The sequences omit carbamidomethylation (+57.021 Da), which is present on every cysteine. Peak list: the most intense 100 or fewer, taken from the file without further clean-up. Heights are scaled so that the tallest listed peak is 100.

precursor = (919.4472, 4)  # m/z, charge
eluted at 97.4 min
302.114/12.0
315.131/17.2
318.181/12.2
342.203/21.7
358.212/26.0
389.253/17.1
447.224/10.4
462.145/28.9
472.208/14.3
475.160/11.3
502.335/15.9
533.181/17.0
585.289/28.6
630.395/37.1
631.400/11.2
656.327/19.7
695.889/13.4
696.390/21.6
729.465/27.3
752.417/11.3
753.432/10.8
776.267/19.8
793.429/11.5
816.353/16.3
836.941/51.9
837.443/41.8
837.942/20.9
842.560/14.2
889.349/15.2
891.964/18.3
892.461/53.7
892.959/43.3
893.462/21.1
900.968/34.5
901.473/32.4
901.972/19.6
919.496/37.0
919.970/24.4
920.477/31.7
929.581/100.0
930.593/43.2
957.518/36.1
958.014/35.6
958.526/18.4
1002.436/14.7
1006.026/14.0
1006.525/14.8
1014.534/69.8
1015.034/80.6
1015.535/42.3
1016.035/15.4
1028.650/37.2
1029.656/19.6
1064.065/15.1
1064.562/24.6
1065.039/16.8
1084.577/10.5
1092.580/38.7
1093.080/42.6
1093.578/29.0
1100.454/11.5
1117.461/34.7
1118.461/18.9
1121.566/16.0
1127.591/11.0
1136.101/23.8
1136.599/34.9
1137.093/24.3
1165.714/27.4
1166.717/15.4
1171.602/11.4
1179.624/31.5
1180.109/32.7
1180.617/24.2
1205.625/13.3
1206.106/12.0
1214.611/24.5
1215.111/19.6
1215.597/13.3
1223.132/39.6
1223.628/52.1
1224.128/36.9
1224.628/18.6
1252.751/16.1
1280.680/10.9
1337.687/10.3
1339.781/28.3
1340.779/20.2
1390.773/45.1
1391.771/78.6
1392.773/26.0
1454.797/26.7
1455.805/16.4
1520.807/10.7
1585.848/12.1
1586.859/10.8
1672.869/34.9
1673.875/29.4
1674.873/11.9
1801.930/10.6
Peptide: DLINEACWDISSSGVNLQSMDSSHVSLVQLTLR
Confidence: firm
Other candidates: -
Modifications: only the fixed ones
Error: -3.2 ppm
Matched intensity: 75%
Backbone bonds with an ion: 27 of 32
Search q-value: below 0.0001
Neutral mass: 3673.760 Da
Stretches of unproven order: D1-I3, N4-E5, T31-R33
Peak labels:
302.114,int. WD
315.131,int. NEA
342.203,b(3)
389.253,y(3)
462.145,int. CWD
475.160,int. NEAC
502.335,y(4)
533.181,int. ACWD
585.289,b(5)
630.395,y(5)
631.400,y(5) 13C
656.327,b(6)
729.465,y(6)
793.429,y(14)²⁺
816.353,b(7)
836.941,y(15)²⁺
837.443,y(15)²⁺ 13C
837.942,y(15)²⁺ 13C2
842.560,y(7)
891.964,y(16)-H2O²⁺
892.461,y(16)-NH3²⁺
892.959,y(16)-NH3²⁺ 13C
893.462,y(16)-NH3²⁺ 13C2
900.968,y(16)²⁺
901.473,y(16)²⁺ 13C
901.972,y(16)²⁺ 13C2
929.581,y(8)
957.518,y(17)²⁺
958.014,y(17)²⁺ 13C
1002.436,b(8)
1006.026,y(18)-NH3²⁺
1006.525,y(18)-NH3²⁺ 13C
1014.534,y(18)²⁺
1015.034,y(18)²⁺ 13C
1015.535,y(18)²⁺ 13C2
1016.035,y(18)²⁺ 13C3
1028.650,y(9)
1029.656,y(9) 13C
1064.065,y(19)²⁺
1064.562,y(19)²⁺ 13C
1092.580,y(20)²⁺
1093.080,y(20)²⁺ 13C
1093.578,y(20)²⁺ 13C2
1100.454,b(9)-NH3
1117.461,b(9)
1118.461,b(9) 13C
1127.591,y(21)-NH3²⁺
1136.101,y(21)²⁺
1136.599,y(21)²⁺ 13C
1137.093,y(21)²⁺ 13C2
1165.714,y(10)
1166.717,y(10) 13C
1179.624,y(22)²⁺
1214.611,y(23)-NH3²⁺
1215.111,y(23)-NH3²⁺ 13C
1223.132,y(23)²⁺
1223.628,y(23)²⁺ 13C
1224.128,y(23)²⁺ 13C2
1224.628,y(23)²⁺ 13C3
1252.751,y(11)
1339.781,y(12)
1340.779,y(12) 13C
1454.797,y(13)
1455.805,y(13) 13C
1585.848,y(14)
1586.859,y(14) 13C
1672.869,y(15)
1673.875,y(15) 13C
1674.873,y(15) 13C2
Apparently also in the isolation window: FGIEPNAELIYEVTLK/2 at m/z 918.49, with b(3) 318.181, b(4) 447.224, y(6) 752.417, b(10) 1084.577

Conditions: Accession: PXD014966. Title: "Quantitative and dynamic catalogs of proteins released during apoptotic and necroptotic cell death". The sample was sourced from Homo sapiens. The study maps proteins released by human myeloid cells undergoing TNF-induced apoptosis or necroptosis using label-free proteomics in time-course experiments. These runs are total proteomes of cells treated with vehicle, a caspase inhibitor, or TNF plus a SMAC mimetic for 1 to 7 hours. Conditions of this sample: time: 1 h; method: label-free. Digest: trypsin. The experiment used HCD for fragmentation.